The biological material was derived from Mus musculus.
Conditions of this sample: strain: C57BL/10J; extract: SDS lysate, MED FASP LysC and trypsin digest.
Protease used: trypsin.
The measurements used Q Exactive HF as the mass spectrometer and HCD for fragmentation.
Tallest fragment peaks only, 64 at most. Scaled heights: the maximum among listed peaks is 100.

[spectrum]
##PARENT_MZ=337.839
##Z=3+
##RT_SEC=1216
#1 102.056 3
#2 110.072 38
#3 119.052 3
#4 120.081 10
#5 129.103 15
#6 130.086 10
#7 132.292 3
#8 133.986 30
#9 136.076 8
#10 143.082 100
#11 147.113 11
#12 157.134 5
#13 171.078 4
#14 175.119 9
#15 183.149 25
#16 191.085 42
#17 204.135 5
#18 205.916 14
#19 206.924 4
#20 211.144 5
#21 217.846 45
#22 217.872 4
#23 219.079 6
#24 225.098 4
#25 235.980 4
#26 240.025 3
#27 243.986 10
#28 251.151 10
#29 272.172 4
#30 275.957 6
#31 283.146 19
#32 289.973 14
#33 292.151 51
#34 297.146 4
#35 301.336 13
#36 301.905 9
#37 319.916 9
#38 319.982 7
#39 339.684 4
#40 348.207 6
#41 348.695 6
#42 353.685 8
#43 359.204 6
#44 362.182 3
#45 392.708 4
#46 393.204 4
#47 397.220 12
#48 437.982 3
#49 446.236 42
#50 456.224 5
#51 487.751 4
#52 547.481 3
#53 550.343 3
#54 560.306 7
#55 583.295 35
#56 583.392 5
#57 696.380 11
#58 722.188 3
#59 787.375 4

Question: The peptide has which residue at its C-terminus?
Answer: Arginine (R)

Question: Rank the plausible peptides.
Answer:
1. SMPLHSSPR 0.99

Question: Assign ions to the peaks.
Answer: 175.119: y1 | 272.172: y2 | 359.204: y3 | 446.236: y4 | 583.295: y5 | 292.151: y5^2+ | 696.380: y6 | 348.695: y6^2+ | 397.220: y7^2+ | 219.079: b2 | 283.146: y5-H2O^2+ | 191.085: a2 | 110.072: H immonium

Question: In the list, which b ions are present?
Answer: b2.

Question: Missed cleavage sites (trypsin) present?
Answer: No, none.